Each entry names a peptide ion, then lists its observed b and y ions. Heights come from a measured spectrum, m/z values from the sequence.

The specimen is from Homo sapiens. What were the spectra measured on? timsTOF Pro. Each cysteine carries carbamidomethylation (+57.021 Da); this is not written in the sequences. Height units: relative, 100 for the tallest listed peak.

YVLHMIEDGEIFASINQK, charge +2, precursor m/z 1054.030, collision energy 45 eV
389.214:80 "y3";
513.282:70 "b4";
589.330:79 "y5";
644.323:100 "b5";
660.367:46 "y6";
757.407:42 "b6";
807.436:79 "y7";
1001.476:51 "b8";
1106.584:79 "y10";
1221.611:62 "y11";
1300.624:40 "b11";
1350.654:23 "y12";
1463.738:49 "y13"

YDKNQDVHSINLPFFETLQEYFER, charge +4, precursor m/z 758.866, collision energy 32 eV
451.230:41 "y3";
521.235:62 "b4";
600.786:42 "b10++";
614.293:21 "y4";
657.807:40 "b11++";
681.322:39 "y10++";
714.349:79 "b12++";
743.336:100 "y5";
754.856:59 "y11++";
762.876:51 "b13++";
764.321:39 "b6";
836.410:59 "b14++";
863.389:13 "b7";
871.394:44 "y6";
909.944:63 "b15++";
974.465:27 "b16++";
984.479:60 "y7";
1000.448:10 "b8";
1024.989:54 "b17++";
1085.526:28 "y8";
1085.534:30 "y17++"

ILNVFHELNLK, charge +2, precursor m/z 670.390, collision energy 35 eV
227.175:26 "b2";
341.218:60 "b3";
374.240:50 "y3";
440.287:24 "b4";
487.324:28 "y4";
616.366:100 "y5";
724.414:27 "b6";
753.425:48 "y6";
853.457:25 "b7";
900.494:62 "y7";
966.541:54 "b8";
999.562:31 "y8";
1080.584:28 "b9";
1113.605:40 "y9";
1193.668:30 "b10";
1226.689:29 "y10"

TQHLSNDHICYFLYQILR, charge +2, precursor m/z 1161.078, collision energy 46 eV
367.172:69 "b3";
401.287:52 "y3";
480.257:77 "b4";
681.331:40 "b6";
796.358:57 "b7";
1046.501:100 "b9";
1206.532:7 "b10";
1629.748:6 "b13"

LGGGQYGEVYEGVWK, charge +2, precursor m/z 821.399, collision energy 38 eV
228.134:100 "b3";
333.192:81 "y2";
413.214:67 "b5";
432.261:71 "y3";
576.278:55 "b6";
618.325:67 "y5";
762.342:42 "b8";
781.388:51 "y6";
861.410:47 "b9";
1009.499:45 "y8";
1066.520:6 "y9";
1210.537:38 "b12";
1229.584:48 "y10"

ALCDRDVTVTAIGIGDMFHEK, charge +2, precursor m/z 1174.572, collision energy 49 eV
691.323:72 "y5";
863.372:59 "y7";
1030.499:73 "b9";
1033.477:100 "y9";
1131.546:60 "b10";
1318.646:47 "y12"

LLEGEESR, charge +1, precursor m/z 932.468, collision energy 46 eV
262.151:83 "y2";
391.194:100 "y3";
577.258:91 "y5";
706.300:42 "y6";
758.357:30 "b7"

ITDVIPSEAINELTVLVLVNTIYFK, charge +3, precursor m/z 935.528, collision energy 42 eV
294.181:34 "y2";
330.166:54 "b3";
429.234:82 "b4";
457.245:48 "y3";
542.318:72 "b5";
570.329:51 "y4";
605.366:32 "y10++";
639.371:38 "b6";
671.376:63 "y5";
726.403:48 "b7";
785.419:30 "y6";
855.446:8 "b8";
884.488:52 "y7";
926.483:34 "b9";
997.572:88 "y8";
1039.567:31 "b10";
1096.640:100 "y9";
1132.133:34 "y20++";
1153.610:23 "b11";
1188.675:33 "y21++";
1209.724:21 "y10";
1282.652:29 "b12";
1308.793:48 "y11";
1395.737:18 "b13";
1409.840:29 "y12";
1651.967:20 "y14"

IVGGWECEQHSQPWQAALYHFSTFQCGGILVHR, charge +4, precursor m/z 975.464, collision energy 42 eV
411.246:69 "y3";
513.282:94 "b5";
524.330:100 "y4";
687.851:80 "y12++";
694.436:66 "y6";
751.457:45 "y7";
911.488:56 "y8";
911.902:80 "b15++";
931.398:54 "b8";
947.420:40 "b16++";
1039.026:65 "y18++";
1039.481:75 "b18++";
1244.621:66 "y21++";
1521.763:27 "y13"

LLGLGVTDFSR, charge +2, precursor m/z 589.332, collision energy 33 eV
227.175:4 "b2";
262.151:2 "y2";
284.197:10 "b3";
397.281:2 "b4";
409.219:18 "y3";
454.302:2 "b5";
524.246:5 "y4";
553.371:2 "b6";
625.294:51 "y5";
654.419:1 "b7";
724.362:14 "y6";
769.445:1 "b8";
781.384:82 "y7";
894.468:16 "y8";
951.489:100 "y9";
1064.573:10 "y10"